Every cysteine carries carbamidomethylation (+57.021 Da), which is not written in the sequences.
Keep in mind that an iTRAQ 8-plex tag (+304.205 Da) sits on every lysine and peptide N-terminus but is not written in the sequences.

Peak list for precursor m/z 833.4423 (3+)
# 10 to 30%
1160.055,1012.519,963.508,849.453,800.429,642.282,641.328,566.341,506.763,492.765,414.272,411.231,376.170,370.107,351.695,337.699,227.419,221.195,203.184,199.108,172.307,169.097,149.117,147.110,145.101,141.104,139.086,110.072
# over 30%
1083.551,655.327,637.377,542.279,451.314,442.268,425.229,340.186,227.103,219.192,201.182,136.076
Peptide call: HPYFYAPELLYYAN[+0.9840]K 0.99
Mods: deamidation on N14; Monoisotopic mass: 2497.3143 Da; Share of listed intensity explained: 65%; Bond coverage: 11 of 14; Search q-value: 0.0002; Measured neutral mass: 2497.305 Da
Interpreted peaks: 451.314 y1, 566.341 y2, 637.377 y3, 800.429 y4, 963.508 y5, 442.268 b1, 351.695 b3^2, 849.453 b4, 425.229 b4^2, 1012.519 b5, 506.763 b5^2, 1083.551 b6, 542.279 b6^2, 655.327 b8^2, 414.272 a1, 169.097 internal AP, 199.108 internal PE-28, 227.103 internal PE, 340.186 internal PEL, 110.072 imm(H), 136.076 imm(Y)

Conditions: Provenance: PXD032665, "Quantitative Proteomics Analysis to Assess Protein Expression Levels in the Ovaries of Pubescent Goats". This one is from Capra hircus. Sample details: strain: Anhui white goat; material: ovary; itraq mix: prepubertal and pubertal ovaries. Peptides were generated by digestion with trypsin. The instrument used was Q Exactive HF.